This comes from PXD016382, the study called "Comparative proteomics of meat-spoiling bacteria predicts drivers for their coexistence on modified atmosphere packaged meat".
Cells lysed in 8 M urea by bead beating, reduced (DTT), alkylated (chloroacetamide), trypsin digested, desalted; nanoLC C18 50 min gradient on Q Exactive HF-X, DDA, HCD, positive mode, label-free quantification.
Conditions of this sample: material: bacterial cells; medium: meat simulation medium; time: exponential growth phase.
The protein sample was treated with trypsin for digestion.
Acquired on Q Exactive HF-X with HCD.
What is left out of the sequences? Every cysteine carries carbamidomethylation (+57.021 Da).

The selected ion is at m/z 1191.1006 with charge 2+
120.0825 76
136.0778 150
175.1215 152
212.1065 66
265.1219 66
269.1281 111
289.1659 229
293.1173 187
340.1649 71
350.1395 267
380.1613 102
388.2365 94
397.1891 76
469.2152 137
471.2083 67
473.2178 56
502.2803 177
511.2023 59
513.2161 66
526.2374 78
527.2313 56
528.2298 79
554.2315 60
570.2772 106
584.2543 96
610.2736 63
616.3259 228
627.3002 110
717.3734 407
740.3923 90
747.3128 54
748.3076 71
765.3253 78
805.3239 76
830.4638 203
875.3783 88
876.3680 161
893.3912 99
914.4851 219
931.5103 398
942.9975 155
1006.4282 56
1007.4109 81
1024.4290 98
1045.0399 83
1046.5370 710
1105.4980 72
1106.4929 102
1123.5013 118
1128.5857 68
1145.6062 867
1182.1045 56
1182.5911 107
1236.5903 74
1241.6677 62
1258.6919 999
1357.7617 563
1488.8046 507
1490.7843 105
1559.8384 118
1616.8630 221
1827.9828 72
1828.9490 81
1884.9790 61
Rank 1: YEGFGPNGAMVIVDTLTNNVNR, probability 99%
Formula: C103H161N29O34S
Calculated mass: 2380.1481 Da
Share of listed intensity explained: 87%
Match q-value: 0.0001
Neutral mass: 2380.187 Da
Residues whose order the peaks leave open: Y1-E2, P6-N7
Peak labels:
120.0825 76 immonium F
136.0778 150 immonium Y
175.1215 152 y(1)
212.1065 66 internal PN
265.1219 66 a(2)
269.1281 111 internal GPN
289.1659 229 y(2)
293.1173 187 b(2)
340.1649 71 internal PNGA
350.1395 267 b(3)
380.1613 102 ?
388.2365 94 y(3)
397.1891 76 ?
469.2152 137 ?
471.2083 67 internal PNGAM
473.2178 56 ?
502.2803 177 y(4)
511.2023 59 ?
513.2161 66 ?
526.2374 78 a(5)
527.2313 56 ?
528.2298 79 ?
554.2315 60 b(5)
570.2772 106 internal PNGAMV
584.2543 96 ?
610.2736 63 ?
616.3259 228 y(5)
627.3002 110 ?
717.3734 407 y(6)
740.3923 90 ?
747.3128 54 b(7)-18
748.3076 71 b(7)-17
765.3253 78 b(7)
805.3239 76 b(8)-17
830.4638 203 y(7)
875.3783 88 b(9)-18
876.3680 161 b(9)-17
893.3912 99 b(9)
914.4851 219 y(17)^2
931.5103 398 y(8)
942.9975 155 y(18)^2
1006.4282 56 b(10)-18
1007.4109 81 b(10)-17
1024.4290 98 b(10)
1045.0399 83 y(20)^2
1046.5370 710 y(9)
1105.4980 72 b(11)-18
1106.4929 102 ?
1123.5013 118 b(11)
1128.5857 68 y(10)-17
1145.6062 867 y(10)
1182.1045 56 ?
1182.5911 107 prec-17^2
1236.5903 74 b(12)
1241.6677 62 y(11)-17
1258.6919 999 y(11)
1357.7617 563 y(12)
1488.8046 507 y(13)
1490.7843 105 ?
1559.8384 118 y(14)
1616.8630 221 y(15)
1827.9828 72 ?
1828.9490 81 ?
1884.9790 61 y(18)